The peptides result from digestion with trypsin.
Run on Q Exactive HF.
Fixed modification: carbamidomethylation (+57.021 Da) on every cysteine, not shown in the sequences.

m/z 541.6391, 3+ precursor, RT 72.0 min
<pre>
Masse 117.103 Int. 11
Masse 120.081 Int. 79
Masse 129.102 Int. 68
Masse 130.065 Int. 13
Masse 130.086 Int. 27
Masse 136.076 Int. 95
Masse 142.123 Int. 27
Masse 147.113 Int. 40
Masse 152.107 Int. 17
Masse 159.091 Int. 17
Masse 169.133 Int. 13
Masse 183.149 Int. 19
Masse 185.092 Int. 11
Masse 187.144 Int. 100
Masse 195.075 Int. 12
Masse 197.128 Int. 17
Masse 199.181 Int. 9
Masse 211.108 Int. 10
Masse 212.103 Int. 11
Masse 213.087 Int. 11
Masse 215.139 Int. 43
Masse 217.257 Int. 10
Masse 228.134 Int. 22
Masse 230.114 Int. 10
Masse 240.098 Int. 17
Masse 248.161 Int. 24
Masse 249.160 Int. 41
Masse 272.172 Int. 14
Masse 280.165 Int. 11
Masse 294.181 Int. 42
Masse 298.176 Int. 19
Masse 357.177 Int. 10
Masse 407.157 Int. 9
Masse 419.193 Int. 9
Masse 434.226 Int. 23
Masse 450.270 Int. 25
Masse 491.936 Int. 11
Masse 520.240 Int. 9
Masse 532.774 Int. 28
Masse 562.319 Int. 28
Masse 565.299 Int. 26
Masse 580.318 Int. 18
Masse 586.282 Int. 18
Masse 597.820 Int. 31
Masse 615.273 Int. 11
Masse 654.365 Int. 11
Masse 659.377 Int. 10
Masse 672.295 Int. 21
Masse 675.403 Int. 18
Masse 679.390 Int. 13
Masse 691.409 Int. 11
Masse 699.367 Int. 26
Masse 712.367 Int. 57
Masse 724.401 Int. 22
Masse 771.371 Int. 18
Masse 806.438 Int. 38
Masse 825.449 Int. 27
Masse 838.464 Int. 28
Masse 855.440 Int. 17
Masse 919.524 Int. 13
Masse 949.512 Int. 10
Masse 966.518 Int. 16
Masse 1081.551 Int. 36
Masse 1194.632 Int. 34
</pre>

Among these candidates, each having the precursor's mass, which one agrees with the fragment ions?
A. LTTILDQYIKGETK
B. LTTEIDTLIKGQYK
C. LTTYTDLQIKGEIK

Answer: A
How many b and y ions does each candidate match? 12 for A, 3 for B and 3 for C.

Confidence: 99%
Matched peaks: y(1)-H2O at 129.102, y(1)-NH3 at 130.086, Y immonium at 136.076, y(1) at 147.113, a(2) at 187.144, b(2)-H2O at 197.128, b(2) at 215.139, y(2) at 248.161, b(3)-H2O at 298.176, LDQ internal at 357.177, DQY internal at 407.157, y(4) at 434.226, LDQY internal at 520.240, y(9)-NH3²⁺ at 532.774, y(5) at 562.319, y(10)²⁺ at 597.820, y(11)²⁺ at 654.365, y(6) at 675.403, y(7) at 838.464, y(8)-NH3 at 949.512, y(8) at 966.518, y(9) at 1081.551, y(10) at 1194.632